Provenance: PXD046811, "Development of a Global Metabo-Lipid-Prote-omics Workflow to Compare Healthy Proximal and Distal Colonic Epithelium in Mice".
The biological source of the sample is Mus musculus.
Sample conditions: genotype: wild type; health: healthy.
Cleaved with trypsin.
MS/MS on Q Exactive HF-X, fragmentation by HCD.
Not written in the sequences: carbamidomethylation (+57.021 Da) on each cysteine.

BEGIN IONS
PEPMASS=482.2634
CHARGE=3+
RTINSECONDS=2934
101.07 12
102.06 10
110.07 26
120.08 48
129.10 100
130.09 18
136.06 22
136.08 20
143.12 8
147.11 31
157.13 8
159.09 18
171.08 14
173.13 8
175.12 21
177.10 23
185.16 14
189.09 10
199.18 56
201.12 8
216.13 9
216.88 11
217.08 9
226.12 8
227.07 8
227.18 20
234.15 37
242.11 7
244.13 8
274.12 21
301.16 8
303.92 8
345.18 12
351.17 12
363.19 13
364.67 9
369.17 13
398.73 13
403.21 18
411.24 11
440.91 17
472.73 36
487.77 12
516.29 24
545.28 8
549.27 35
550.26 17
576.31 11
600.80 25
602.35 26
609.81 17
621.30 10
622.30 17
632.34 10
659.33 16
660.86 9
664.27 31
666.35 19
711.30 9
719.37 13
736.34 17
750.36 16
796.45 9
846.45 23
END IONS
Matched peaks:
mz,ion
175.12,y1
403.21,y3
516.29,y4
846.45,y8
487.77,y9(2+)
545.28,y10(2+)
609.81,y11(2+)
666.35,y12(2+)
227.18,b2
600.80,y11-H2O(2+)
199.18,a2
102.06,imm(E)
Match: LLEDKGSSVLNNR
Estimated probability: 99%
Chemical formula: C60H105N19O22; Intensity explained: 22%; Cleavages seen: 8 of 12; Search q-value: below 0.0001; Protein match: Adhesion G protein-coupled receptor G3 (Adgrg3, Q8R0T6); Protein's organism: Mus musculus; Observed mass: 1443.768 Da; Order not fixed by the main ion series: G6-V9